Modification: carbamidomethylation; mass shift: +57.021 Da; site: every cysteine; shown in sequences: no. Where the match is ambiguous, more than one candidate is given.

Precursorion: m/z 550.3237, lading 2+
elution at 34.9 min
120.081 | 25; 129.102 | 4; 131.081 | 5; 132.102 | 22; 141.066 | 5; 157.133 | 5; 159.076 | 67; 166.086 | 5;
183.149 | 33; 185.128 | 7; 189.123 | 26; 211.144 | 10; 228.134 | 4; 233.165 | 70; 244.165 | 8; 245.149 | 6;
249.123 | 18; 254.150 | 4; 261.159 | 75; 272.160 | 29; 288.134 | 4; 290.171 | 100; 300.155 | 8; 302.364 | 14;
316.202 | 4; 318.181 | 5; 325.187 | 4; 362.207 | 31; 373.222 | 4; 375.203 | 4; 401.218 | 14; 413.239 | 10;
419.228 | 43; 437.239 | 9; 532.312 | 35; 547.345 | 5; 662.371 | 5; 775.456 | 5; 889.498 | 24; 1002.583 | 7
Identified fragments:
547.345,y5
662.371,y6 +D
775.456,y7 +L
889.498,y8 +N
1002.583,y9 +I
211.144,b2 +PI
325.187,b3 +N
129.102,y1-18
183.149,a2
Top hit: PINLDLSSLK
P(correct): 85%
PTMs: none; Theoretical neutral mass: 1098.6285 Da; Error: +4.0 ppm; Intensity explained: 13%; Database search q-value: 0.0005; Source protein: Succinate dehydrogenase cytochrome b556 subunit (sdhC, A0A129ATT2); Precursor neutral mass: 1098.633 Da

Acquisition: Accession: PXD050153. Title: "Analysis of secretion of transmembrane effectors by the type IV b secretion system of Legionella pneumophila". The sample was prepared from Legionella pneumophila. Digestion of the proteins employed trypsin. Mass spectrometer Q Exactive, fragmentation HCD.